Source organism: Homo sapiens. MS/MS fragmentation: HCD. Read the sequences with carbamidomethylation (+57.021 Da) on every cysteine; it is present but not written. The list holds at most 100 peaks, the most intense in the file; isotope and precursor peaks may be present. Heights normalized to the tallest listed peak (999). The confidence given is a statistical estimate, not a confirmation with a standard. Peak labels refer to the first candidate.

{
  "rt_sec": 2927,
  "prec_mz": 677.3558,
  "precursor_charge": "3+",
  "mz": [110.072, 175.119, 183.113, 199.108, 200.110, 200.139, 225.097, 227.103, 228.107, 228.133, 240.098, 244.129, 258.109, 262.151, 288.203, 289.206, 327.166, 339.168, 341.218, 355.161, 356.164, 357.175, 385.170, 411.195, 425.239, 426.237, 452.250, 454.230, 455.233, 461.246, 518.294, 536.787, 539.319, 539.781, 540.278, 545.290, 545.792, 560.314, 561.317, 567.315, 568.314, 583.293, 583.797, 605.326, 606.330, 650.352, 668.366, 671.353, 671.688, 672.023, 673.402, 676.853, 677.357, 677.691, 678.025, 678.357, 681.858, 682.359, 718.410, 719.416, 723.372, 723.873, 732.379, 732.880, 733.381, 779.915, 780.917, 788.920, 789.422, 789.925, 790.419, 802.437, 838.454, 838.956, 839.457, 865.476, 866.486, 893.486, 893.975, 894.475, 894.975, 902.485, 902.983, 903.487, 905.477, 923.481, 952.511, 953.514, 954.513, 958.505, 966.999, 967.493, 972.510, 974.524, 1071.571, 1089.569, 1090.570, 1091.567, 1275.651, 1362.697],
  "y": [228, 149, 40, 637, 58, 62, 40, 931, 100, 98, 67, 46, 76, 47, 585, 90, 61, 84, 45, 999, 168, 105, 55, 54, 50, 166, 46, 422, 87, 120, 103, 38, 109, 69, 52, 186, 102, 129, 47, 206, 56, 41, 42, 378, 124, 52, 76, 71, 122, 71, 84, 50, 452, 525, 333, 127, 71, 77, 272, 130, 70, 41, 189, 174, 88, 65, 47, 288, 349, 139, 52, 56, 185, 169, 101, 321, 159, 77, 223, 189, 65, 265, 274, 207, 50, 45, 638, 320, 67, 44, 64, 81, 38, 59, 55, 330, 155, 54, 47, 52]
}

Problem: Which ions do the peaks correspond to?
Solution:
175.119 y1+ +R
288.203 y2+ +L
518.294 y4+ +TE
605.326 y5+ +S
718.410 y6+ +L
865.476 y7+ +F
952.511 y8+ +S
1089.569 y9+ +H
545.290 y9++
1362.697 y12+ +SSV
681.858 y12++
732.379 y13++ +T
788.920 y14++ +L
838.454 y15++ +V
902.485 y16++ +Q
966.999 y17++ +E
227.103 b2+ +PE
355.161 b3+ +Q
454.230 b4+ +V
567.315 b5+ +L
668.366 b6+ +T
539.781 b10++
583.293 b11++ +S
723.372 y13-H2O++
779.915 y14-H2O++
893.486 y16-H2O++
893.975 y16-NH3++
650.352 b6-H2O+
923.481 b9-H2O+
199.108 a2+
327.166 a3+
426.237 a4+
539.319 a5+
671.353 p-H2O+++
671.688 p-NH3+++
677.357 p+++
200.139 internal QV-CO
225.097 internal HS
228.133 internal QV
240.098 internal EQ-H2O
258.109 internal EQ
339.168 internal EQV-H2O
341.218 internal QVL
357.175 internal EQV
110.072 Imm-H
200.110 a2+ isotope
228.107 b2+ isotope
289.206 y2+ isotope
356.164 b3+ isotope
455.233 b4+ isotope
540.278 b10++ isotope
545.792 y9++ isotope
568.314 b5+ isotope
583.797 b11++ isotope
606.330 y5+ isotope
672.023 p-NH3+++ isotope
677.691 p+++ isotope
678.025 p+++ 2nd isotope
678.357 p+++ 3rd isotope
682.359 y12++ isotope
719.416 y6+ isotope
723.873 y13-H2O++ isotope
732.880 y13++ isotope
733.381 y13++ 2nd isotope
789.422 y14++ isotope
789.925 y14++ 2nd isotope
790.419 y14++ 3rd isotope
838.956 y15++ isotope
839.457 y15++ 2nd isotope
866.486 y7+ isotope
894.475 y16-NH3++ isotope
894.975 y16-NH3++ 2nd isotope
902.983 y16++ isotope
903.487 y16++ 2nd isotope
953.514 y8+ isotope
954.513 y8+ 2nd isotope
967.493 y17++ isotope
1090.570 y9+ isotope
1091.567 y9+ 2nd isotope

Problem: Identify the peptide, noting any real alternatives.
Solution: PEQVLTSSVHSFLSTELR
Confidence: 0.99

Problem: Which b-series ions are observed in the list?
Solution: b2, b3, b4, b5, b6, b10 and b11.

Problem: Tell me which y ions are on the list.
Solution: y1, y2, y4, y5, y6, y7, y8, y9, y12, y13, y14, y15, y16 and y17.

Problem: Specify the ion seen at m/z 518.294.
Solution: m/z 518.294, ion y4+, the last 4 residues (TELR), charge 1+.